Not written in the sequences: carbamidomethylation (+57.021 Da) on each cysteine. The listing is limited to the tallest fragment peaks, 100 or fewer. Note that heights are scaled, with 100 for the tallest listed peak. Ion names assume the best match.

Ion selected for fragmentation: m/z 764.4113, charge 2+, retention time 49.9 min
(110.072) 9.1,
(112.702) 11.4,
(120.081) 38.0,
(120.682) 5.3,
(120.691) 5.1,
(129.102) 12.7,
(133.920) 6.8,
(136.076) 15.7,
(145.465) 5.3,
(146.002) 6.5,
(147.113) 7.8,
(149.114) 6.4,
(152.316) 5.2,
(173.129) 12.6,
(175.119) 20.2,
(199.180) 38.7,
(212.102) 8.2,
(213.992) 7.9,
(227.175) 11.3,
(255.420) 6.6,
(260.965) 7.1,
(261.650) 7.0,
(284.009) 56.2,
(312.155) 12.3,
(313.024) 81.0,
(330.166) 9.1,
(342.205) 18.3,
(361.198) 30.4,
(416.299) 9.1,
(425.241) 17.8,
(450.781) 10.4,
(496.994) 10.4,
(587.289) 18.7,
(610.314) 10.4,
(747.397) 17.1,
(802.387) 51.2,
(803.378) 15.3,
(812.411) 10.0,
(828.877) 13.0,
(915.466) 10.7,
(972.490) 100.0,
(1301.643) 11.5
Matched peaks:
175.119: y(1)
199.180: a(2)
227.175: b(2)
312.155: int(LDT-H2O)
330.166: int(LDT)
342.205: b(3)
361.198: y(2)
425.241: b(4)-H2O
587.289: y(4)
802.387: y(6)
915.466: y(7)
972.490: y(8)
1301.643: y(11)
Suggested sequence: LLDTIGISQPQ[Deamidated]WR 98%
Chemical formula: C69H110N18O21; Precursor error: -0.8 ppm; Source protein: Multifunctional protein CAD (CAD, P27708); Protein positions: 1054-1066; Organism: Homo sapiens; Neutral mass: 1526.808 Da; Residues whose order the peaks leave open: T4-I5, S8-Q9, P10-Q11

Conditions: Source species: Homo sapiens. Enzyme: trypsin. MS/MS fragmentation: HCD.